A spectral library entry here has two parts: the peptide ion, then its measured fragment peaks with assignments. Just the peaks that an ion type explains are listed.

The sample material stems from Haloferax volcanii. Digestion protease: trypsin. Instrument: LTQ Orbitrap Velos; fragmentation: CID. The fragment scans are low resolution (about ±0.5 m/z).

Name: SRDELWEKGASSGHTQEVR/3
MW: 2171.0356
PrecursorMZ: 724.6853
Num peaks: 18
274.2 43 y2
391.8 21 b10+++
601.4 49 b5
629.1 20 y12++
632.4 53 y5
693.5 53 y13++
769.6 20 y6
826.6 25 y7
913.5 34 y8
916.5 100 b7
917.7 28 b7 isotope
941.2 68 b17-H2O++
950.3 88 b17++
983.5 18 y9-NH3
1000.4 68 y9
1001.5 39 y9 isotope
1044.7 24 b8
1128.6 56 y11
Estimated confidence: 0.99